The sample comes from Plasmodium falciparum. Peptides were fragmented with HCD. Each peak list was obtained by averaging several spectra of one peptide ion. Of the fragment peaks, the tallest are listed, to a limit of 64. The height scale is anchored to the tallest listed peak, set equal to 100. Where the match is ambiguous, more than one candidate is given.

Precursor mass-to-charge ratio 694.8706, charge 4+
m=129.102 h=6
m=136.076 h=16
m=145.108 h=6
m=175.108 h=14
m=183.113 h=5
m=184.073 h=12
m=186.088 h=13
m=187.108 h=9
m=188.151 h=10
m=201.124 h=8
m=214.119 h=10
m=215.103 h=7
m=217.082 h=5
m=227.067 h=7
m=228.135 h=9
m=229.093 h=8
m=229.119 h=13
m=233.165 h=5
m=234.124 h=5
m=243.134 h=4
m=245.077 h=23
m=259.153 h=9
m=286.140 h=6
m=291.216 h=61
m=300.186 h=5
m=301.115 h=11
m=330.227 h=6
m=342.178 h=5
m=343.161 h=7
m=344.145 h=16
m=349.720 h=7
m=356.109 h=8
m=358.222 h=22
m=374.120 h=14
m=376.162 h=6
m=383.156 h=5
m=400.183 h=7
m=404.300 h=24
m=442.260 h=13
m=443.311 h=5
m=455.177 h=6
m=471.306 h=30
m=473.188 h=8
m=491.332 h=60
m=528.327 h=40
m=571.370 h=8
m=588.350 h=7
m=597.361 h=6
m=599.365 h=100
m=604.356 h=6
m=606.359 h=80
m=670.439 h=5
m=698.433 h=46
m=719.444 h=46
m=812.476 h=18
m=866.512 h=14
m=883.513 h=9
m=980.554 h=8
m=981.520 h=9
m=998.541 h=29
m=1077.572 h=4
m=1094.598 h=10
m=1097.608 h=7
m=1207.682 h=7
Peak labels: 291.22 is y1 | 404.30 is y2 | 491.33 is y3 | 606.36 is y4 | 719.44 is y5 | 866.51 is y6 | 980.55 is y7 | 1094.60 is y8 | 1207.68 is y9 | 259.15 is b1 | 358.22 is b2 | 471.31 is b3 | 528.33 is b4 | 599.37 is b5 | 698.43 is b6 | 812.48 is b7 | 883.51 is b8 | 998.54 is b9 | 1097.61 is b10 | 588.35 is y4-H2O | 1077.57 is y8-NH3 | 981.52 is b9-NH3 | 330.23 is a2 | 443.31 is a3 | 571.37 is a5 | 670.44 is a6 | 183.11 is int. SL-H2O | 186.09 is int. NA | 187.11 is int. DV-CO | 201.12 is int. SL | 214.12 is int. VN | 215.10 is int. DV | 217.08 is int. ED-CO | 227.07 is int. ED-H2O | 228.14 is int. LN | 229.09 is int. NN | 229.12 is int. VE | 245.08 is int. ED | 286.14 is int. ADV | 301.12 is int. NAD | 342.18 is int. LNN | 344.15 is int. DVE | 356.11 is int. EDE-H2O | 374.12 is int. EDE | 376.16 is int. NNF | 400.18 is int. VNAD | 473.19 is int. VEDE | 145.11 is tag ion
Best match: [iTRAQ4plex]-NVLGAVNADVEDEVLNNFIDSLK[iTRAQ4plex]
Chance of being right: 99%
PTMs: an iTRAQ 4-plex tag on the N-terminus and an iTRAQ 4-plex tag on K23
Elemental formula: C116[13C]6H198N30[15N]2O41
Theoretical neutral mass: 2775.4534 Da
Cleavages seen: 19 of 22